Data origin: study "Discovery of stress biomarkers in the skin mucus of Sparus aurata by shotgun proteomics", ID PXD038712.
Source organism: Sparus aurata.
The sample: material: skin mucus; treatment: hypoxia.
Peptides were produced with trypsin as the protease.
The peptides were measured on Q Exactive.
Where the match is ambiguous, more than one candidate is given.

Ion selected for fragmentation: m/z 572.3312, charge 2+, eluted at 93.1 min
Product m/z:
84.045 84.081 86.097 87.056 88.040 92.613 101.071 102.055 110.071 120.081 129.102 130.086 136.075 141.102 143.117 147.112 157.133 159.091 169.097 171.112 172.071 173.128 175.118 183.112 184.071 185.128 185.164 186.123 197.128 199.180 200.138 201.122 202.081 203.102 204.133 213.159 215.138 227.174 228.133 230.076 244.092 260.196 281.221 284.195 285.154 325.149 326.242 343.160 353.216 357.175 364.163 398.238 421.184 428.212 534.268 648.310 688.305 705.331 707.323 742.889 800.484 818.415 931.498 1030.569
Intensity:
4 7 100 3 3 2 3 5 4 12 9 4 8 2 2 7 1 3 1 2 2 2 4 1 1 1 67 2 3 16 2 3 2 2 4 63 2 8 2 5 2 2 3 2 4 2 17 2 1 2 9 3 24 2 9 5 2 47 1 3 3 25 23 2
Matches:
- LVLLGNIGC(+57.02)GK | 0.99
Formula: C50H90N14O14S; Calculated monoisotopic mass: 1142.6482 Da; Protein match: Uncharacterized LOC115588455 (LOC115588455, A0A671TVD5); Position in protein: 19-29; Observed mass: 1142.648 Da; Residues the ladder does not order: none
What each peak is: 86.097 (immonium L/I), 185.164 (a2), 213.159 (b2), 705.331 (y7), 818.415 (y8), 421.184 (y4), 931.498 (y9), 326.242 (b3), 199.180 (internal LL-CO), 534.268 (y5), 129.102 (y1-H2O), 364.163 (y3), 227.174 (internal LL), 147.112 (y1), 84.081 (immonium K-NH3), 648.310 (y6), 204.133 (y2), 285.154 (internal LGN), 130.086 (y1-NH3), 87.056 (immonium N), 398.238 (internal LLGN), 688.305 (y7-NH3), 200.138 (internal NI-CO), 1030.569 (y10), 228.133 (internal NI), 186.123 (y2-H2O), 284.195 (internal LLG), 171.112 (internal LG), 143.117 (internal LG-CO), 172.071 (internal GN)